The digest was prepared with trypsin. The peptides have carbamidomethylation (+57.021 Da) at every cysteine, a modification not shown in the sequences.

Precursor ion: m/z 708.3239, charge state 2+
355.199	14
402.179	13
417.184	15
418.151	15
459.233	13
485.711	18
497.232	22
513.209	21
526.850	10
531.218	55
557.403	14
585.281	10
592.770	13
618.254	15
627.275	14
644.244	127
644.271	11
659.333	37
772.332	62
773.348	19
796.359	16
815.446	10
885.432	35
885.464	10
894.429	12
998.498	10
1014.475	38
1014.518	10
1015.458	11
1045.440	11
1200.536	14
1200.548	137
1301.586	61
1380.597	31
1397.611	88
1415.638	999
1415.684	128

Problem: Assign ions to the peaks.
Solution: y2 +Y[+79.9663]R at 418.15 | y4 +PE at 644.24 | y5 +K at 772.33 | y6 +L at 885.43 | y7 +E at 1014.48 | y8 +W at 1200.55 | y9 +T at 1301.59 | b3 +NTW at 402.18 | b4 +E at 531.22 | b8 at 998.50 | b4-H2O at 513.21 | b5-NH3 at 627.28 | precursor-H3PO4 2+ at 659.33 | precursor at 1415.64 | internal KPE at 355.20

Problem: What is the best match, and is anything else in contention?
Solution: NTWELKPEY[+79.9663]R, confident

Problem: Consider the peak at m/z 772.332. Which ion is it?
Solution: It is y5 at m/z 772.332: the last 5 residues (KPEYR), charge 1+.

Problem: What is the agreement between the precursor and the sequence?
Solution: theoretical_mz=708.3214; error=+3.5 ppm.

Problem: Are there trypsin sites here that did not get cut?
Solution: No site was missed.